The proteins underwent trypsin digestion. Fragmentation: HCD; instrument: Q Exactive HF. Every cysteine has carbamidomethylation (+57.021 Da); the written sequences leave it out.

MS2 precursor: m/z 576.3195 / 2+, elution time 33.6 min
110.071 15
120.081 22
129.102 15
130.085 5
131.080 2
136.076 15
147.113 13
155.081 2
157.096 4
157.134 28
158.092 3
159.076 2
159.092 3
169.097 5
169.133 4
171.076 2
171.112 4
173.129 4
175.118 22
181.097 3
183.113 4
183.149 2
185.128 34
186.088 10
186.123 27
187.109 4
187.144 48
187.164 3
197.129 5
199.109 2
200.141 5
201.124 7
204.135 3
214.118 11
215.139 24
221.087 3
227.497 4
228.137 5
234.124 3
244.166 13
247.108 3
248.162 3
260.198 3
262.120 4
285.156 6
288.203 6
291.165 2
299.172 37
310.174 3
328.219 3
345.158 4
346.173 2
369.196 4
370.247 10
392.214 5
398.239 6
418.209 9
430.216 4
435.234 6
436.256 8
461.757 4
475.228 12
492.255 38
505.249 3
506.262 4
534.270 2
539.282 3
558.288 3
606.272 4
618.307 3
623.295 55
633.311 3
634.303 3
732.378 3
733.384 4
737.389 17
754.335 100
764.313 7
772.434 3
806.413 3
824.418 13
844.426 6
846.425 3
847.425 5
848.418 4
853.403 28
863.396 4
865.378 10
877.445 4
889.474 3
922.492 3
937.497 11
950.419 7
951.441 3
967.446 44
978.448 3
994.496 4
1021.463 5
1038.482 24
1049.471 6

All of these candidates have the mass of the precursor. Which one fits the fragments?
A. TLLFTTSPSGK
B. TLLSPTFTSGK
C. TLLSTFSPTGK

B. How many b and y ions does each candidate match? 7 for A, 11 for B and 8 for C.

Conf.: 0.99
Peak labels: 120.081 imm. F, 129.102 y1-H2O, 130.085 y1-NH3, 147.113 y1, 186.123 y2-H2O, 187.109 y2-NH3, 187.144 a2, 197.129 b2-H2O, 204.135 y2, 215.139 b2, 291.165 y3, 328.219 b3, 369.196 y7 2+, 392.214 y4, 539.282 y5, 623.295 y6-NH3, 737.389 y7, 806.413 y8-H2O, 824.418 y8, 937.497 y9
Probably mixed in: LANVMMGPYR, charge 2, m/z 576.29; its peaks: 175.118 y1, 185.128 b2, 299.172 b3, 398.239 b4, 435.234 y3, 492.255 y4, 754.335 y6, 853.403 y7, 967.446 y8, 1038.482 y9